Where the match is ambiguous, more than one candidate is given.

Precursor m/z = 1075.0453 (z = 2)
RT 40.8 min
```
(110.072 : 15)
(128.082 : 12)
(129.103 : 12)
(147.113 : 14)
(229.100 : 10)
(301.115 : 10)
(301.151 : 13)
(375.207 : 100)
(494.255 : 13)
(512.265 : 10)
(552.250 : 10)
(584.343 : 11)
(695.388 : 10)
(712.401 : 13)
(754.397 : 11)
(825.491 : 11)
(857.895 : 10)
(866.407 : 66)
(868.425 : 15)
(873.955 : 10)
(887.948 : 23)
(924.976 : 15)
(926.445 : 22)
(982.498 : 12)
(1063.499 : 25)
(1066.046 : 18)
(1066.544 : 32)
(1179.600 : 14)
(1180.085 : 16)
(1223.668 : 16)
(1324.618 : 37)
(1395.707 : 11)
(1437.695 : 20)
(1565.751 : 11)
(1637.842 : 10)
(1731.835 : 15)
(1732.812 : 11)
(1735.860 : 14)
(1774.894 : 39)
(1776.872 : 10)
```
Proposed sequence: GKDIGLQINFHGDELHPMK
Conf.: 0.99
Close rivals: none in contention
Mods: none; Formula: C95H149N27O28S; Explained intensity: 74%; From protein: Probable imidazolonepropionase (AMDHD1, Q96NU7); Location: 250-268; Organism: Homo sapiens; Measured neutral mass: 2148.076 Da; Residues whose order the peaks leave open: G1-K2, G5-L6, N9-F10, G12-D13, E14-L15, P17-M18
Fragment annotation: {"immonium H": 110.072, "y1-H2O+": 129.103, "y1+": 147.113, "int PM": 229.100, "b3+": 301.151, "y3+": 375.207, "y4-H2O+": 494.255, "y4+": 512.265, "b6+": 584.343, "b7+": 712.401, "y6+": 754.397, "b8+": 825.491, "y15++": 868.425, "b16++": 887.948, "y16++": 924.976, "y8+": 926.445, "y17++": 982.498, "y9+": 1063.499, "precursor-H2O++": 1066.046, "precursor-NH3++": 1066.544, "b11+": 1223.668, "y11+": 1324.618, "b13+": 1395.707, "y12+": 1437.695, "y13+": 1565.751, "b15+": 1637.842, "y15+": 1735.860, "b16+": 1774.894}

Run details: The sample material stems from Homo sapiens. enzyme=trypsin. Peptide fragmentation: HCD.